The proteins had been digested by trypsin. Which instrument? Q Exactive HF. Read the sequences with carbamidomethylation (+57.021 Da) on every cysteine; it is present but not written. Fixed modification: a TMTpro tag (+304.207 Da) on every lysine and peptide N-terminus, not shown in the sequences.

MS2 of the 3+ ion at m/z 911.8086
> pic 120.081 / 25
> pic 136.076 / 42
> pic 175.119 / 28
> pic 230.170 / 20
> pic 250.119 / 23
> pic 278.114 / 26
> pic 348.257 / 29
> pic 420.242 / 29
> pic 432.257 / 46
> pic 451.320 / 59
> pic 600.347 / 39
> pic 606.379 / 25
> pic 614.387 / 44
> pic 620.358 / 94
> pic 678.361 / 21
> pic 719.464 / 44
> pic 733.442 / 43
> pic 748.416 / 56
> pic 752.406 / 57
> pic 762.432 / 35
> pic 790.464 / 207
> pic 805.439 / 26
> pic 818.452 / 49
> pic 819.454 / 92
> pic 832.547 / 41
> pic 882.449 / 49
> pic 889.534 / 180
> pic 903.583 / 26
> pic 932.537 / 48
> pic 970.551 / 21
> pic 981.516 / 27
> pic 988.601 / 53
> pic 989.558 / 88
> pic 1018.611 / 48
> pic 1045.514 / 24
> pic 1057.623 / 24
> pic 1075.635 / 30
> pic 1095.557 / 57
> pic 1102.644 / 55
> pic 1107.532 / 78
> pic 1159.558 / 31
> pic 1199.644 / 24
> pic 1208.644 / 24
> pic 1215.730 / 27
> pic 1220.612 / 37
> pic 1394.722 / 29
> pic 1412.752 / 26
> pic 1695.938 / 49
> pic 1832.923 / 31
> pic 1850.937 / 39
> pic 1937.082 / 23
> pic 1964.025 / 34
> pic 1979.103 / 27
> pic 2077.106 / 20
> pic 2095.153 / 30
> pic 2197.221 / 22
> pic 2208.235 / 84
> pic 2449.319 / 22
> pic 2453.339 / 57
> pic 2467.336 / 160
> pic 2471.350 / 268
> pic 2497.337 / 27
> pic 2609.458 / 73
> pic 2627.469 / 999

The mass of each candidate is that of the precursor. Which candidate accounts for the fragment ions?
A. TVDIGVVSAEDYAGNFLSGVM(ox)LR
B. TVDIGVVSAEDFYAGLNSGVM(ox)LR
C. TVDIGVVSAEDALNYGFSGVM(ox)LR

Which one? C, TVDIGVVSAEDALNYGFSGVM(ox)LR. A count of matched b and y ions gives 8 for A, 8 for B and 11 for C.

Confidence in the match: 99%
Peak assignments:
* 790.464 = b5
* 889.534 = b6
* 620.358 = b3
* 1095.557 = y10-CH4SO
* 988.601 = b7
* 818.452 = y8-CH4SO
* 882.449 = y8
* 733.442 = b4
* 136.076 = imm(Y)
* 1159.558 = y10
* 1075.635 = b8
* 175.119 = y1
* 981.516 = y9-CH4SO
* 120.081 = imm(F)
* 1057.623 = b8-H2O
* 1045.514 = y9
* 1208.644 = y11-CH4SO
* 678.361 = y6
Probably co-isolated: TTVLLADINDFGTVNEIYK (3+), giving y1 451.320, b3 606.379, y2 614.387, b4 719.464, b5 832.547, b6 903.583, y5 970.551, b7 1018.611